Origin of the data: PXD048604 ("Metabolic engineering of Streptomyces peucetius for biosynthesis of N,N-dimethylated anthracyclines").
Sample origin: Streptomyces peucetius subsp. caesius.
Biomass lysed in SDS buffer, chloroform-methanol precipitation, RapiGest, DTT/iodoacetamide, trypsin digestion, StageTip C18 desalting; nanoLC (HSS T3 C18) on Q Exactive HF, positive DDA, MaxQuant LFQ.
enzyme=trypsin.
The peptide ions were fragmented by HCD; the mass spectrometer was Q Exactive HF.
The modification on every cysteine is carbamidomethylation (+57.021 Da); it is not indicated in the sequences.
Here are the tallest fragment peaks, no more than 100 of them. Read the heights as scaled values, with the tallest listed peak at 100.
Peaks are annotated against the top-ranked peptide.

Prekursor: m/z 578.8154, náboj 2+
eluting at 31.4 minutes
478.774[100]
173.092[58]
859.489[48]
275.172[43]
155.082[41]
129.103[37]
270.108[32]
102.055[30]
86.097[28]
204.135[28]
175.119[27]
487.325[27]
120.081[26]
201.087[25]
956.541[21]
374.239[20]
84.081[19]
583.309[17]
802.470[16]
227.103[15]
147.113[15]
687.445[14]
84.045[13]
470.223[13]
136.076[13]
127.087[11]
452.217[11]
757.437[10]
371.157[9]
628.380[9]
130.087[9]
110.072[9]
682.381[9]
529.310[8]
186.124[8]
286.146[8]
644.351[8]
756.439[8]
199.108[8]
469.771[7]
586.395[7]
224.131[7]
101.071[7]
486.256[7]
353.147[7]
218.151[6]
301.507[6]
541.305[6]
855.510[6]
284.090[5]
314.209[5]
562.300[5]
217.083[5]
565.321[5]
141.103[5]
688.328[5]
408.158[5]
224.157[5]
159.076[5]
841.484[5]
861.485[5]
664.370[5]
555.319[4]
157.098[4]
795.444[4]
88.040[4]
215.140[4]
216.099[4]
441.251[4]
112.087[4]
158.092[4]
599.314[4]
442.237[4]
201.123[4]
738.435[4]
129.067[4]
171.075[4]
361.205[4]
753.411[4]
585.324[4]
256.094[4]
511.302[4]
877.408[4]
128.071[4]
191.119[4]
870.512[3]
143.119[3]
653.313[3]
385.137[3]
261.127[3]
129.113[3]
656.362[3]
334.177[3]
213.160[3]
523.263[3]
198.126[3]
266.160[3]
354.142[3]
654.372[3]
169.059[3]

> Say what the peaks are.
478.774 y10²⁺; 173.092 a2; 859.489 y9; 275.172 y3; 155.082 internal PG; 129.103 y1-H2O; 270.108 internal PGD; 102.055 Imm-E; 86.097 Imm-L/I; 204.135 y2; 487.325 y5; 201.087 b2; 956.541 y10; 374.239 y4; 84.081 Imm-K-NH3; 583.309 internal PGDTVL; 802.470 y8; 227.103 internal EP; 147.113 y1; 687.445 y7; 84.045 Imm-E-H2O; 470.223 internal PGDTV; 127.087 internal PG-CO; 371.157 internal PGDT; 130.087 y1-NH3; 186.124 y2-H2O; 199.108 internal EP-CO; 469.771 y10-H2O²⁺; 586.395 y6; 101.071 internal AG-CO; 314.209 internal TVL; 217.083 internal DT; 841.484 y9-H2O; 88.040 Imm-D; 201.123 internal TV; 129.067 internal AG; 213.160 internal VL

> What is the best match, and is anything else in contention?
AEPGDTVLVAGK - confident